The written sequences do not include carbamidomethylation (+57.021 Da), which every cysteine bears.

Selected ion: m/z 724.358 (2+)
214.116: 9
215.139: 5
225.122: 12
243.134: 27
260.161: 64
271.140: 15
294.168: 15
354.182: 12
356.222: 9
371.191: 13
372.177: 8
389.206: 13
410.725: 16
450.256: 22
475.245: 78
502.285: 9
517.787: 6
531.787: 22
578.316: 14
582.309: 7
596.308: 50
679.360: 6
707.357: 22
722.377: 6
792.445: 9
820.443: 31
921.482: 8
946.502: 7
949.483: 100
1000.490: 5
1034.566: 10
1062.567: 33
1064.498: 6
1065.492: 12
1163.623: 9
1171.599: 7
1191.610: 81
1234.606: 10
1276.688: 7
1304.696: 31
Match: NVGIEDNM(ox)DLIAK
Probability correct: 90%
PTMs: oxidation on M8 | Molecular formula: C60H102N16O23S | Explained intensity: 6% | Backbone bonds with an ion: 3 of 12 | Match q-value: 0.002
Fragment assignments:
214.116: 9 (b2)
215.139: 5 (none)
225.122: 12 (none)
243.134: 27 (none)
260.161: 64 (none)
271.140: 15 (b3)
294.168: 15 (none)
354.182: 12 (none)
356.222: 9 (none)
371.191: 13 (none)
372.177: 8 (none)
389.206: 13 (none)
410.725: 16 (none)
450.256: 22 (none)
475.245: 78 (none)
502.285: 9 (none)
517.787: 6 (none)
531.787: 22 (none)
578.316: 14 (none)
582.309: 7 (none)
596.308: 50 (none)
679.360: 6 (none)
707.357: 22 (none)
722.377: 6 (none)
792.445: 9 (none)
820.443: 31 (none)
921.482: 8 (none)
946.502: 7 (none)
949.483: 100 (none)
1000.490: 5 (y9-CH4SO)
1034.566: 10 (none)
1062.567: 33 (none)
1064.498: 6 (y9)
1065.492: 12 (none)
1163.623: 9 (none)
1171.599: 7 (none)
1191.610: 81 (none)
1234.606: 10 (y11)
1276.688: 7 (none)
1304.696: 31 (none)

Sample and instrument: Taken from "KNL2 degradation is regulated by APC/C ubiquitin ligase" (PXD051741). The sample was prepared from Arabidopsis thaliana. Conditions of this sample: extract: IgG bead affinity purification, in-gel tryptic digest. The digesting enzyme was trypsin. Data were collected on maXis.